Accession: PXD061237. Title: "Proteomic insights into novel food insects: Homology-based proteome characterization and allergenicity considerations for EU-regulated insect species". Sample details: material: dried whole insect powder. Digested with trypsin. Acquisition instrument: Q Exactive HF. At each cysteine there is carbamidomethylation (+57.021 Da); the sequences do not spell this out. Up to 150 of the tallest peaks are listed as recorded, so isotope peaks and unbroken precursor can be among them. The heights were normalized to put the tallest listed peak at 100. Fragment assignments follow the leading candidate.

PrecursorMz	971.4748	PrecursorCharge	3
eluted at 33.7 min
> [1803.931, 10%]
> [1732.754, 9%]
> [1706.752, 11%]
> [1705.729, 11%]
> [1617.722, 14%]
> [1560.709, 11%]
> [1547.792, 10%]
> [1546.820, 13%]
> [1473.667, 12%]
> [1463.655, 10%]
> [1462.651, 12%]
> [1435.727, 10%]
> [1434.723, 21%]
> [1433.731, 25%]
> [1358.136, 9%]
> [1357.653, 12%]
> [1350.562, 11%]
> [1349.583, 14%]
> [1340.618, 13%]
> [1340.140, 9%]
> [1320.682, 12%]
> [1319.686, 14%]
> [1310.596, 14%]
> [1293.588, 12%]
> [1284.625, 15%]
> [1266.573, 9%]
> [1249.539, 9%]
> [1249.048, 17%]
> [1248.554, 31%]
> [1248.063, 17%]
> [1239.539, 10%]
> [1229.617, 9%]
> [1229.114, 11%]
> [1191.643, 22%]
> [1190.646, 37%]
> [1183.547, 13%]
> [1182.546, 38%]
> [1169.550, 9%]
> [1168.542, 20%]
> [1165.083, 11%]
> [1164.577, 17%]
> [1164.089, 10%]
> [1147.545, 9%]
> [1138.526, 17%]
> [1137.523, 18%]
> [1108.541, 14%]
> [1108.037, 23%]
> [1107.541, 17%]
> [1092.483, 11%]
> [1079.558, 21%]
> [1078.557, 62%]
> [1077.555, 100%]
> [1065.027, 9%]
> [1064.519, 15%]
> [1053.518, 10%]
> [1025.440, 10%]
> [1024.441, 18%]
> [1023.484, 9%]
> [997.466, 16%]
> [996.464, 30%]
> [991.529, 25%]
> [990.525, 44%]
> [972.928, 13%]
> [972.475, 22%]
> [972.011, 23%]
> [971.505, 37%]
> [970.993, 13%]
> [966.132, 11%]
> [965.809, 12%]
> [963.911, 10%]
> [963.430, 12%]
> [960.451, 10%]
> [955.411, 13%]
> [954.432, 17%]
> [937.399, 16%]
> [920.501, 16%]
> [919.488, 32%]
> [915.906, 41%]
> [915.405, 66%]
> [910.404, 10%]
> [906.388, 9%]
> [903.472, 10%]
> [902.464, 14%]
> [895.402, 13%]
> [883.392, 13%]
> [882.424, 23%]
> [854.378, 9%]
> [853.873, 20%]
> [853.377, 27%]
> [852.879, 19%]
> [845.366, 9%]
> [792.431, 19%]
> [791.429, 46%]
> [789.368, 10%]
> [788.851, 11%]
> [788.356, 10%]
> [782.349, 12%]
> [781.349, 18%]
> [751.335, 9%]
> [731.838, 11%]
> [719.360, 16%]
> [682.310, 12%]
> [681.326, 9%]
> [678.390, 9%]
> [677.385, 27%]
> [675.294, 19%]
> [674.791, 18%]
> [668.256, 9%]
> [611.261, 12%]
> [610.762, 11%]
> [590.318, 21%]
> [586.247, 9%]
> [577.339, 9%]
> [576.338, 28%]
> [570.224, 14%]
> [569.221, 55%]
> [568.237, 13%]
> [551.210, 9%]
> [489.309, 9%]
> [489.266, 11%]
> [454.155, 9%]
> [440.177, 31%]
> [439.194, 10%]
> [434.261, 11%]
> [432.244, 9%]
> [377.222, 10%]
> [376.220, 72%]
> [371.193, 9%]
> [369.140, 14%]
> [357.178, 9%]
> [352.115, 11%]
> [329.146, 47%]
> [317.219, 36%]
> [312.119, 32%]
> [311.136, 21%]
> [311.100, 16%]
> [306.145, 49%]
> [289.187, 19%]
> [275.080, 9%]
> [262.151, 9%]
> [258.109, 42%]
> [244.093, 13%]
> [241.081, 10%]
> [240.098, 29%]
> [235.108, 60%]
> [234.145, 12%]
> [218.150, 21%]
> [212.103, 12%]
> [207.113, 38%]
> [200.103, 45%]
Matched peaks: 200.103 [b2] | 218.150 [y2] | 240.098 [EQ-H2O internal] | 244.093 [NE internal] | 258.109 [EQ internal] | 289.187 [y3] | 311.136 [b3-H2O] | 312.119 [b3-NH3] | 329.146 [b3] | 357.178 [LNE internal] | 371.193 [QEL internal] | 376.220 [y4] | 377.222 [y4 M+1] | 439.194 [b4-H2O] | 440.177 [b4-NH3] | 489.309 [y5] | 568.237 [b5-H2O] | 569.221 [b5-NH3] | 570.224 [b5-NH3 M+1] | 576.338 [y6] | 577.339 [y6 M+1] | 586.247 [b5] | 610.762 [b11-H2O 2+] | 611.261 [b11-NH3 2+] | 674.791 [b12-H2O 2+] | 675.294 [b12-NH3 2+] | 677.385 [y7] | 678.390 [y7 M+1] | 681.326 [b6-H2O] | 682.310 [b6-NH3] | 731.838 [b13-NH3 2+] | 788.356 [b14-H2O 2+] | 788.851 [b14-NH3 2+] | 791.429 [y8] | 792.431 [y8 M+1] | 852.879 [b15-H2O 2+] | 853.377 [b15-NH3 2+] | 853.873 [b15-NH3 2+ M+1] | 854.378 [b15-NH3 2+ M+2] | 883.392 [b8-H2O] | 902.464 [y17 2+] | 919.488 [y9] | 954.432 [b9-H2O] | 955.411 [b9-NH3] | 990.525 [y10] | 991.529 [y10 M+1] | 1077.555 [y11] | 1078.557 [y11 M+1] | 1079.558 [y11 M+2] | 1107.541 [y21 2+] | 1108.037 [y21 2+ M+1] | 1108.541 [y21 2+ M+2] | 1164.089 [y22 2+] | 1190.646 [y12] | 1191.643 [y12 M+1] | 1319.686 [y13] | 1320.682 [y13 M+1] | 1349.583 [b12-NH3] | 1433.731 [y14] | 1434.723 [y14 M+1] | 1435.727 [y14 M+2] | 1462.651 [b13-NH3] | 1463.655 [b13-NH3 M+1] | 1546.820 [y15] | 1705.729 [b15-NH3] | 1803.931 [y17]
Potential peptides:
1) QAEQELSDAHEQLNELSAQNTSISAAK - 0.99
Modifications: none; Bonds covered: 19 of 26; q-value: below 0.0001; Observed mass: 2911.403 Da